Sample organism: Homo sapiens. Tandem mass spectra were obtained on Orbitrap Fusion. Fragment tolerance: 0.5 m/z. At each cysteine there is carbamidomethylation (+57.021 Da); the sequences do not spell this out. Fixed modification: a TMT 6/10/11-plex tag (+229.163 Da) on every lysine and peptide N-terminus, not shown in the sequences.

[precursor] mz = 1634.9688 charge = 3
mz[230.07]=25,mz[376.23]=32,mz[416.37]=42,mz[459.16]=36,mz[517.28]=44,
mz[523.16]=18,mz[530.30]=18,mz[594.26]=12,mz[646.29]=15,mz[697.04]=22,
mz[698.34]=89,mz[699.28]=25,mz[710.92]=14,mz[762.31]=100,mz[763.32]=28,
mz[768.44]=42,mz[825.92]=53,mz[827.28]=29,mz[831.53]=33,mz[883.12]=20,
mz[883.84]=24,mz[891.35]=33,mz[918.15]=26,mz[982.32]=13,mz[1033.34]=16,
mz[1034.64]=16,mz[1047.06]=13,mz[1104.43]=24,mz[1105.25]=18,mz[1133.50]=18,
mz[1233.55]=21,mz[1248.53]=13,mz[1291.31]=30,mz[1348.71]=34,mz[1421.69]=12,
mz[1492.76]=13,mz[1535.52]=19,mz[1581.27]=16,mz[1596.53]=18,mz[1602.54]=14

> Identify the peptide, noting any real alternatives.
KEDSDEEEDDDS[+79.9663]EEDEEDDEDEDEDEDEIEPAAM[+15.9949]K (high)

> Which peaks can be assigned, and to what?
376.23 y1, 416.37 b3++, 517.28 b5++, 523.16 y2, 594.26 y3, 646.29 b7++, 698.34 b2-H2O, 699.28 b2-H2O M+1, 710.92 b8++, 762.31 y5, 763.32 y5 M+1, 768.44 b9++, 825.92 b10++, 831.53 b3, 883.84 b11++, 891.35 y6, 918.15 b12-H3PO4++ or b4, 982.32 b13-H3PO4++, 1033.34 b5, 1047.06 b14-H3PO4++, 1104.43 b15-H3PO4++ or y17-NH3++, 1133.50 y8, 1233.55 b17-H3PO4++, 1248.53 y9, 1291.31 b18-H3PO4++ or b7, 1348.71 b19-H3PO4++, 1421.69 y22++, 1492.76 y11, 1535.52 b9, 1602.54 p-H3PO4+++

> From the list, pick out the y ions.
y1, y2, y3, y5, y6, y8, y9, y11 and y22.

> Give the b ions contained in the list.
b3, b5, b7, b8, b9, b10 and b11.